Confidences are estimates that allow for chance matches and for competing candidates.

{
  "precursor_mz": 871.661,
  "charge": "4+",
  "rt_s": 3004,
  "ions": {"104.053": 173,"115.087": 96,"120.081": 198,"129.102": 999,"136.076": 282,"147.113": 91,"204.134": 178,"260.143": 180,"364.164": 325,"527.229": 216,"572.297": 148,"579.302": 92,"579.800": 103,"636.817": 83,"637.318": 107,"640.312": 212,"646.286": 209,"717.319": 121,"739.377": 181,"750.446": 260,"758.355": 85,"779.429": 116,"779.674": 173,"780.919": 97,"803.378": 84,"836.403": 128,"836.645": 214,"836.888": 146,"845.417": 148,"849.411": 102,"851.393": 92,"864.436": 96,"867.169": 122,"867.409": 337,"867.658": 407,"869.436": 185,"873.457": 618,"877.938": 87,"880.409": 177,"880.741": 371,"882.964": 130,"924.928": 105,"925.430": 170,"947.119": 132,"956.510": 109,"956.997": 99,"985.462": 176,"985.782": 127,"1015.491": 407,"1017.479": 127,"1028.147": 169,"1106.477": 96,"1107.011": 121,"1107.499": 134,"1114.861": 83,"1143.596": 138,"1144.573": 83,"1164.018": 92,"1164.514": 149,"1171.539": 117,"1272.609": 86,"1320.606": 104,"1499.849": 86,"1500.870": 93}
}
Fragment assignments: 147.113 (y1), 204.134 (y2), 364.164 (y3), 527.229 (y4), 640.312 (y5), 739.377 (y6), 1015.491 (y8), 1143.596 (y9), 572.297 (y9 2+), 1164.018 (y19 2+), 880.409 (y22 3+), 1028.147 (y26 3+), 803.378 (y27 4+), 646.286 (b6), 717.319 (b7), 845.417 (b8), 579.302 (b11 2+), 636.817 (b12 2+), 758.355 (b14 2+), 851.393 (b16 2+), 924.928 (b17 2+), 129.102 (y1-H2O), 115.087 (a2), 867.409 (precursor-NH3 4+), 260.143 (internal-MK), 104.053 (immonium M), 120.081 (immonium F), 136.076 (immonium Y), 579.800 (b11 2+ isotope), 637.318 (b12 2+ isotope), 867.658 (precursor-NH3 4+ isotope), 880.741 (y22 3+ isotope), 925.430 (b17 2+ isotope), 1164.514 (y19 2+ isotope)
Proposed sequence: AAMKEDAKPSKDNEDAFYNSQKFEVLYC(+57.02)GK
Assignment confidence: 0.99
Modified residues: carbamidomethylation on C28
Intensity explained: 62%
Protein's organism: Homo sapiens
Order not shown by the fragments: A1-M3, E5-D6, P9-K11, N13-E14, D15-A16, Y18-Q21, F23-E24

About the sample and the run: Derived from Homo sapiens. Recorded for this sample: extract: whole proteome; method: triplex SILAC (light/medium/heavy), basic reversed-phase fractionation, Q Exactive; silac mix: light DMSO, medium lenalidomide 1 uM, heavy lenalidomide 10 uM; fraction: 05. Digested with trypsin. Fragmentation by HCD.